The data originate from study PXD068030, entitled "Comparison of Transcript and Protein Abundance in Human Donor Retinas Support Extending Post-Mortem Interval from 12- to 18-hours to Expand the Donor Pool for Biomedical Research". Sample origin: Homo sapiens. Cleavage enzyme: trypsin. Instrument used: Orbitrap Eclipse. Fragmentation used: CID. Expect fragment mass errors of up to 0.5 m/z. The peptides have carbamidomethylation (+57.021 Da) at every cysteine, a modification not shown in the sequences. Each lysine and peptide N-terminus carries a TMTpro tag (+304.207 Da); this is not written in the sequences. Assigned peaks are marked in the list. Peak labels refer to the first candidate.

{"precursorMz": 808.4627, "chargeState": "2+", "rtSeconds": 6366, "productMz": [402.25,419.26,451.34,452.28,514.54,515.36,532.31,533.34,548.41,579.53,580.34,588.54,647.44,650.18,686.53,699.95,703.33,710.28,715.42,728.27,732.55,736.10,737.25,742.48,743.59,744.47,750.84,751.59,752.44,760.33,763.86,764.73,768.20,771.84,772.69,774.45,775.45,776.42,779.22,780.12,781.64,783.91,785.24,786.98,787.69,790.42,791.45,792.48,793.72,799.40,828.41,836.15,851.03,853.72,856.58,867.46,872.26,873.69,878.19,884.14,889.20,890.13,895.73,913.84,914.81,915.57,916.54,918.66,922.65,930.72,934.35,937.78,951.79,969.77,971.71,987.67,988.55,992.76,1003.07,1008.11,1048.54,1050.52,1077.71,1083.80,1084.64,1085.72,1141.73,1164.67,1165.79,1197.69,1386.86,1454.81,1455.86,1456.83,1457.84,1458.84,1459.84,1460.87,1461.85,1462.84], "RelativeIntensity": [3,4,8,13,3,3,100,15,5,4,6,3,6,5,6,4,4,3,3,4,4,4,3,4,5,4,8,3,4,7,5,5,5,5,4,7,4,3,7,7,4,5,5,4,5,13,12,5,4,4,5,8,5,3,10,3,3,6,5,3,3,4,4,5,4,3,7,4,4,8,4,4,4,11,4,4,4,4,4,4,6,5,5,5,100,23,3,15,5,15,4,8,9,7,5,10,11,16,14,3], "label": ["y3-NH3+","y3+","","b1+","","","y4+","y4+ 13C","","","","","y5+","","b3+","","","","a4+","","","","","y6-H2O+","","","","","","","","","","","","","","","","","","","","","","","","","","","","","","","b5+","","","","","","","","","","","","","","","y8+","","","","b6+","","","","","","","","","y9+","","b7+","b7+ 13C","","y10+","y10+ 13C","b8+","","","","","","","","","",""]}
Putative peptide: FSFGLLDLPFR
Confidence: secure
Theoretical neutral mass: 1614.9095 Da | Error: +0.9 ppm | Backbone bonds with an ion: 7 of 10 | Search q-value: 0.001 | Source protein: Structural maintenance of chromosomes flexible hinge domain-containing protein 1 (SMCHD1, A6NHR9) | Protein positions: 826-836 | Protein's organism: Homo sapiens | Order not fixed by the main ion series: G4-L5, P9-R11